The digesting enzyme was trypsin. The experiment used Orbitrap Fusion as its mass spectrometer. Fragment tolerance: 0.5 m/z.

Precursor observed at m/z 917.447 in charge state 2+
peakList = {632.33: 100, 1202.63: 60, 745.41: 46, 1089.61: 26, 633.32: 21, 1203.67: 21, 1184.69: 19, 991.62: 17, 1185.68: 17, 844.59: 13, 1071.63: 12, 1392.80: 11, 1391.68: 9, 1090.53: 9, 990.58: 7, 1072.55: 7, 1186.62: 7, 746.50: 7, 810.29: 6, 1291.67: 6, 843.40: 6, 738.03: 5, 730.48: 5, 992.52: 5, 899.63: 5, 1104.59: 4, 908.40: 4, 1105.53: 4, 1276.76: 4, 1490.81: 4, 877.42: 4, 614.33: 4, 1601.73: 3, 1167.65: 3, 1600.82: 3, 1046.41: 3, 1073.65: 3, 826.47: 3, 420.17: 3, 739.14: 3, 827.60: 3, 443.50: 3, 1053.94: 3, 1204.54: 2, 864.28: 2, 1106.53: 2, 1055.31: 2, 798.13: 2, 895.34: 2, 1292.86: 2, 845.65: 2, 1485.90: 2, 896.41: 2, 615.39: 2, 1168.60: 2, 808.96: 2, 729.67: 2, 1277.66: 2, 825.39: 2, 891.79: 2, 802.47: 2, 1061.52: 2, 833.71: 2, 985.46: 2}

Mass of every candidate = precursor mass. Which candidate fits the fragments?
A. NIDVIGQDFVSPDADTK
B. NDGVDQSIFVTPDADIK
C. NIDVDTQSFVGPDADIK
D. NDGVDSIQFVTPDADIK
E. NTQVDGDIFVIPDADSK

Which one? E, NTQVDGDIFVIPDADSK. A count of matched b and y ions gives 2 for A, 1 for B, 3 for C, 1 for D and 19 for E.

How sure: 0.99
Fragment ions: 420.17 [y4] | 614.33 [y6-H2O] | 632.33 [y6] | 633.32 [y6 isotope] | 730.48 [b7] | 745.41 [y7] | 746.50 [y7 isotope] | 825.39 [b8-H2O] | 843.40 [b8] | 844.59 [y8] | 845.65 [y8 isotope] | 990.58 [b9] | 991.62 [y9] | 992.52 [y9 isotope] | 1071.63 [b10-H2O] | 1089.61 [b10] | 1090.53 [b10 isotope] | 1104.59 [y10] | 1184.69 [b11-H2O] | 1202.63 [b11] | 1203.67 [b11 isotope] | 1276.76 [y12] | 1277.66 [y12 isotope] | 1391.68 [y13] | 1485.90 [b14] | 1490.81 [y14]